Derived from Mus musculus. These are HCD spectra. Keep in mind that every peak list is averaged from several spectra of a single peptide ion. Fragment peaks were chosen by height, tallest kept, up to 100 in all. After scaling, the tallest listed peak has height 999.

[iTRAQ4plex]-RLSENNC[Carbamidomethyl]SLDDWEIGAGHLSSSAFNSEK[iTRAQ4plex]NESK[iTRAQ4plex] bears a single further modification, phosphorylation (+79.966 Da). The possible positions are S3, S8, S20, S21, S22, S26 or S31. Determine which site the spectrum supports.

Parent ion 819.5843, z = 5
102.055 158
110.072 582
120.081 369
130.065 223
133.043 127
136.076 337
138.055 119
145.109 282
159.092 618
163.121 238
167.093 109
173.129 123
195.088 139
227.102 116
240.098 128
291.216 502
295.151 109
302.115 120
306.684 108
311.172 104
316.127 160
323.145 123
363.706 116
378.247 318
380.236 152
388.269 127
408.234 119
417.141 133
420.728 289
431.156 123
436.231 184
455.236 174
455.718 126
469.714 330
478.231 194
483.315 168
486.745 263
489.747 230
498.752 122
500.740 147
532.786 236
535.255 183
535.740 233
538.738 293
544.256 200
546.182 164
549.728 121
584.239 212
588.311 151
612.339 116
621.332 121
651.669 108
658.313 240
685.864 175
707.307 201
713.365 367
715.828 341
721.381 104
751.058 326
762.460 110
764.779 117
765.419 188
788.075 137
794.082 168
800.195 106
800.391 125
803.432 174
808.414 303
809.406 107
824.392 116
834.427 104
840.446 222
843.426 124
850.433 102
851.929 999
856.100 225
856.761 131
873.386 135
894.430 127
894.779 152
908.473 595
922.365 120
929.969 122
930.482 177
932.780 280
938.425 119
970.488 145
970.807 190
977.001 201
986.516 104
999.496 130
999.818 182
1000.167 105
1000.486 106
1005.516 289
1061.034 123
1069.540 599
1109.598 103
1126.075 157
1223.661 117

The site of modification is S3; the peptide is [iTRAQ4plex]-RLS[Phospho]ENNC[Carbamidomethyl]SLDDWEIGAGHLSSSAFNSEK[iTRAQ4plex]NESK[iTRAQ4plex]. The signal assigned to b6^2 at 469.714, b7^2 at 549.728 and y25^3 at 999.496 is compatible with S3 and not with S8. y13^2 at 851.929, y14^2 at 908.473 and y18^2 at 1069.540 can be matched with the modification on S3, but not with it on S20. Compatible with y13^2 at 851.929, y14^2 at 908.473 and y18^2 at 1069.540: S3. Not compatible: S21.

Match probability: 99%
Assignments:
| m/z | ion |
|---|---|
| 851.93 | y13^2 |
| 159.09 | imm W |
| 1069.54 | y18^2 |
| 908.47 | y14^2 |
| 110.07 | imm H |
| 291.22 | y1 |
| 120.08 | imm F |
| 713.37 | y18^3 |
| 715.83 | b11-H3PO4^2 |
| 469.71 | b6^2 |
| 751.06 | y19^3 |
| 378.25 | y2 |
| 808.41 | y12^2 |
| 1005.52 | y16^2 |
| 420.73 | b6-H3PO4^2 |
| 145.11 | cleaved tag |
| 932.78 | y23^3 |
| 658.31 | b10-H3PO4^2 |
| 856.10 | y21^3 |
| 840.45 | b6-H3PO4 |
| 584.24 | b8-H2O^2 |
| 707.31 | b10^2 |
| 977.00 | y15^2 |
| 544.26 | b8-H3PO4^2 |
| 970.81 | y24^3 iso1 |
| 999.82 | y25^3 iso1 |
| 685.86 | y9^2 |
| 794.08 | y20^3 |
| 483.32 | b3-H3PO4 |
| 546.18 | int(DDWE) |
| 316.13 | int(WE) |
| 102.06 | imm E |
| 1126.08 | y19^2 |
| 894.78 | y22^3 iso1 |
| 500.74 | b7-H3PO4^2 |
| 970.49 | y24^3 |
| 195.09 | int(GH) |
| 873.39 | b13-H3PO4^2 |
| 417.14 | int(DDW) |
| 999.50 | y25^3 |
| 133.04 | imm C(cam) |
| 894.43 | y22^3 |
| 843.43 | y13-NH3^2 |
| 323.15 | int(GAGH) |
| 431.16 | int(DWE) |
| 1061.03 | y18-NH3^2 |
| 621.33 | y4 |
| 549.73 | b7^2 |
| 302.12 | int(DW) |
| 922.37 | b13^2 |
| 938.43 | b6 |
| 1223.66 | y8 |
| 363.71 | b5-H3PO4^2 |
| 824.39 | b5 |
| 612.34 | y8^2 |
| 167.09 | int(GH-CO) |
| 651.67 | y15^3 |
| 306.68 | b4-H3PO4^2 |
| 1000.49 | b7-H3PO4 |
| 1000.17 | y25^3 iso2 |
| 311.17 | y4^2 |
| 721.38 | y10^2 |
| 1109.60 | y7 |